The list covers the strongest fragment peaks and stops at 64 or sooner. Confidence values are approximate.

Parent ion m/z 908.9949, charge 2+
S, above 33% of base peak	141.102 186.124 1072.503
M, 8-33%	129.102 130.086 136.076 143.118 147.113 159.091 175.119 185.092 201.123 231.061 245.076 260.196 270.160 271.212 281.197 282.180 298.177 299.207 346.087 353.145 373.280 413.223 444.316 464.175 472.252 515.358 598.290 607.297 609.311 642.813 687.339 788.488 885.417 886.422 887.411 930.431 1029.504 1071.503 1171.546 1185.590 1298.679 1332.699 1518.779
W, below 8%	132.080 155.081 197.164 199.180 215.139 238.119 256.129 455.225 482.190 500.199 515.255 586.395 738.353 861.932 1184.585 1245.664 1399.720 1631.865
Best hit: (cam)-KLWSDQDVTTAAALLK - 75%; else K(cam)LWSDQDVTTAAALLK - 15%
The peaks do not settle the modification site.
Protein: Protein HemX (hemX, P09127) | Precursor neutral mass: 1815.975 Da
Peak assignments (top candidate): y1 at 147.11, y2 at 260.20, y3 at 373.28, y4 at 444.32, y5 at 515.36, y6 at 586.40, y8 at 788.49, y12 at 1245.66, y13 at 1332.70, y14 at 1518.78, y15 at 1631.87, b1 at 186.12, b2 at 299.21, b5 at 687.34, b7 at 930.43, b8 at 1029.50, b8^2 at 515.26, y1-18 at 129.10, y1-17 at 130.09, b2-18 at 281.20, b2-17 at 282.18, b10-18^2 at 607.30, b11-18^2 at 642.81, a2 at 271.21, VT internal at 201.12, Imm-W at 159.09

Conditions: Species: Escherichia coli. The protease here was trypsin. Measured on Q Exactive (HCD).